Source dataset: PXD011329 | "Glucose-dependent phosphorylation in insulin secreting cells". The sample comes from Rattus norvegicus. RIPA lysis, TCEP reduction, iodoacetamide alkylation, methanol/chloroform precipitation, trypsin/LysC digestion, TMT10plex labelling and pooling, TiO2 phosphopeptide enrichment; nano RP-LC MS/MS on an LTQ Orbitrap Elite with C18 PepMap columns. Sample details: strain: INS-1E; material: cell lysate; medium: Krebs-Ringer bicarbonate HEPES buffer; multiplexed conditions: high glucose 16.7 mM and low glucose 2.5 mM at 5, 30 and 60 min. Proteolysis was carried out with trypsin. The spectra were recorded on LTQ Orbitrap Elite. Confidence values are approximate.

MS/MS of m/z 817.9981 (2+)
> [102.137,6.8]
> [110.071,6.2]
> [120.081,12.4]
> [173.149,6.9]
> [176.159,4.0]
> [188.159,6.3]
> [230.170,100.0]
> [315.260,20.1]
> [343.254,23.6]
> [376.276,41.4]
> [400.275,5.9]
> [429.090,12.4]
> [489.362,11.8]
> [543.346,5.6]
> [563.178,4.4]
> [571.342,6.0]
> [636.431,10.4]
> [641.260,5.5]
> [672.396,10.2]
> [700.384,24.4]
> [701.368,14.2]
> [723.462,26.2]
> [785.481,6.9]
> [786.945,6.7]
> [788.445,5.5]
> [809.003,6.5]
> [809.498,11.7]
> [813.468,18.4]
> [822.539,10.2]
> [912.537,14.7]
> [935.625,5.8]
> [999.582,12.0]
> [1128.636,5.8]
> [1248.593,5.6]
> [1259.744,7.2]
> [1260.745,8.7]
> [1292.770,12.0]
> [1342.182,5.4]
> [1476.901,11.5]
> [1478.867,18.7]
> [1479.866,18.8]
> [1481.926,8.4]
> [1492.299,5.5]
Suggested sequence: [TMT6plex]-LGGNEIVSFLK[TMT6plex] [99%]
Chemical formula: C70[13C]8H129N15[15N]2O20
Monoisotopic mass: 1633.9809 Da
Mass error: +0.5 ppm
Intensity explained: 68%
Bond coverage: 9 of 10
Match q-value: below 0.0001
Observed mass: 1633.982 Da
Order not shown by the fragments: G3-N4
Ions assigned:
y1 376.276
y2 489.362
y3 636.431
y4 723.462
y5 822.539
y6 935.625
b1 343.254
b2 400.275
b4 571.342
b5 700.384
b6 813.468
b7 912.537
b8 999.582
b10 1259.744
b9-H2O 1128.636
a1 315.260
a4 543.346
parent-H2O^2 809.003
parent-NH3^2 809.498
F immonium 120.081
cleaved tag 230.170
b10+i 1260.745